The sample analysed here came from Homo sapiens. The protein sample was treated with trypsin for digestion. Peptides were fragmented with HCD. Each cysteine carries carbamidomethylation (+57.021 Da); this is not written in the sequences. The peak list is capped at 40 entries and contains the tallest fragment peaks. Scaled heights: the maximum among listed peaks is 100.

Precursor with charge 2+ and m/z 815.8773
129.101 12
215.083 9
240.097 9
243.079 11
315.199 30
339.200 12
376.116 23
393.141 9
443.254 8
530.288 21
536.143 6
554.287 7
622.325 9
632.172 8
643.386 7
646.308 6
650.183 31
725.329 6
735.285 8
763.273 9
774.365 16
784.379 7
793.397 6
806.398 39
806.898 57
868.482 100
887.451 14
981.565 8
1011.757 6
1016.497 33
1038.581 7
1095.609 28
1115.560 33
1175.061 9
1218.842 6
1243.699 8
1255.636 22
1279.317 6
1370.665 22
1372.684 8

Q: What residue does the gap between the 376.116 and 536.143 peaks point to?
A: The residue matching the gap of 160.027 is cysteine (C) with carbamidomethylation, residue mass 160.031.

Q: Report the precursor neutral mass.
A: 1629.740 Da, i.e. (m/z − 1.00728) × 2.

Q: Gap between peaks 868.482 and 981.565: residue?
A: With a residue mass of 113.084, leucine or isoleucine (L/I) matches the gap of 113.083.

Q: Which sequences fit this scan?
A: (ac)-M(ox)ADCGGLPQISQPAK 99%

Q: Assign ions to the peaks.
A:
868.482 y8
650.183 b6
315.199 y3
1095.609 y11
376.116 b3
1255.636 y12
1370.665 y13
530.288 y5
129.101 y1-H2O
339.200 int LPQ
243.079 b2-H2O
763.273 b7
632.172 b6-H2O
443.254 y4
981.565 y9
554.287 int PQISQ
1038.581 y10
536.143 b4

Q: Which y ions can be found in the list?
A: y3, y4, y5, y8, y9, y10, y11, y12 and y13.

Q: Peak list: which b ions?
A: b3, b4, b6 and b7.

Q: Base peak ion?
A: The identity of the m/z 868.482 peak is y8: the last 8 residues (PQISQPAK), charge 1+.